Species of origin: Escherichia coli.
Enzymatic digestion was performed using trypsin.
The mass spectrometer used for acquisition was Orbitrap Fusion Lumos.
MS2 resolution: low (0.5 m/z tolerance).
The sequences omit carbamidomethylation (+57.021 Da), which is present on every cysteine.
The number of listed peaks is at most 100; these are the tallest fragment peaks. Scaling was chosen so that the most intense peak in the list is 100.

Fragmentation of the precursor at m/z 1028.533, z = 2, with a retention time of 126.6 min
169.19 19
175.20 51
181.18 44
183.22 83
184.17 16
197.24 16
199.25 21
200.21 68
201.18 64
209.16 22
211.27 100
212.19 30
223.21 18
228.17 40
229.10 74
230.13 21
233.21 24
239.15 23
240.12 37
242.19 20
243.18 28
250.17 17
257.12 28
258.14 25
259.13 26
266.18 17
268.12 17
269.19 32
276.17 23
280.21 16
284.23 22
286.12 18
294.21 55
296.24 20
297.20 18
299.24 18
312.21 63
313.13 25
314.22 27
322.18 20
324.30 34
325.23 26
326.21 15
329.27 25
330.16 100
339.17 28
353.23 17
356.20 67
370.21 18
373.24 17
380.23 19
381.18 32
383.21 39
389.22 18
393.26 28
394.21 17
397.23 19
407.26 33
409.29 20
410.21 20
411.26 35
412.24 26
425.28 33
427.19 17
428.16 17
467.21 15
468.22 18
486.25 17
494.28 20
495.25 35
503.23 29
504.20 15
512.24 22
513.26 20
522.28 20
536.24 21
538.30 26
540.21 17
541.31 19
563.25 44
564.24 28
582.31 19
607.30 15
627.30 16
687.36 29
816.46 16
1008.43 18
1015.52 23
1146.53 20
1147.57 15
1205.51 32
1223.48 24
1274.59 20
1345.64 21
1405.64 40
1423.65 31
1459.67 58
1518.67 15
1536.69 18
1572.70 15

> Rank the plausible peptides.
NLQQLNAQMAQEAINLTR, secure, 99%

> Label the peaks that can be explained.
* 175.20 = y1
* 200.21 = a2
* 211.27 = b2-NH3
* 228.17 = b2
* 259.13 = y2-NH3
* 276.17 = y2
* 339.17 = b3-NH3
* 356.20 = b3
* 389.22 = y3
* 467.21 = b4-NH3
* 486.25 = y4-NH3
* 503.23 = y4
* 687.36 = y6
* 816.46 = y7
* 1015.52 = y9
* 1146.53 = y10
* 1147.57 = y10 isotope
* 1274.59 = y11
* 1345.64 = y12
* 1459.67 = y13
* 1536.69 = b14-NH3
* 1572.70 = y14

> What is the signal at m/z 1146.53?
The ion observed at m/z 1146.53 is y10. It represents the last 10 residues (MAQEAINLTR), charge 1+.

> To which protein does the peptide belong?
DNA recombination protein RmuC (rmuC, P0AG72), residues 176 to 193.